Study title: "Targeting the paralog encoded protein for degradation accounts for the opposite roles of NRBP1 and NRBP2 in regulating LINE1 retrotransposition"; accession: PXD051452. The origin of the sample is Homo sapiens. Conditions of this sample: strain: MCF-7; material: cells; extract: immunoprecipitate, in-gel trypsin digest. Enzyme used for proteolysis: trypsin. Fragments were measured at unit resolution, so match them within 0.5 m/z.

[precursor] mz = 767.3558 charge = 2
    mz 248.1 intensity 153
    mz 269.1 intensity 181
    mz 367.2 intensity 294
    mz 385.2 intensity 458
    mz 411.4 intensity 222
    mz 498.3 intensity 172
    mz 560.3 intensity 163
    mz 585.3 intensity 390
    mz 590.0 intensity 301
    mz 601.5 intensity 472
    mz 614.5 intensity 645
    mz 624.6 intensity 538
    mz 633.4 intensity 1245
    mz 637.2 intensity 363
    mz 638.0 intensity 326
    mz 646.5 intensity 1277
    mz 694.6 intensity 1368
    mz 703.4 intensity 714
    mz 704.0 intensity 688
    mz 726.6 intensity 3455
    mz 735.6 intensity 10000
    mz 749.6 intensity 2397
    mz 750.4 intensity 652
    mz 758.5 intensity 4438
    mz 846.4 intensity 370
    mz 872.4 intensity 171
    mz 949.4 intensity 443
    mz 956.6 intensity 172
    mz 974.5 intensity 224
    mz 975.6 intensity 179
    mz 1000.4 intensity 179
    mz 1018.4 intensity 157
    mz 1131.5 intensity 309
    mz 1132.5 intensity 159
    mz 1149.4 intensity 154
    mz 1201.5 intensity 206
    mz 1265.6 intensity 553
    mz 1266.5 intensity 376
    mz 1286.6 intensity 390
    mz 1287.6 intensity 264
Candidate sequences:
#1 [+42.0106]-LESGMQNM[+15.9949]SIHTK (55%)
Fragment ions: 367.2 is y3-H2O, 385.2 is y3, 498.3 is y4, 560.3 is b5, 585.3 is y5, 694.6 is b12++, 758.5 is prec-H2O++, 846.4 is y7, 949.4 is b8, 974.5 is y8, 1018.4 is b9-H2O, 1131.5 is b10-H2O, 1286.6 is b11, 1287.6 is b11 13C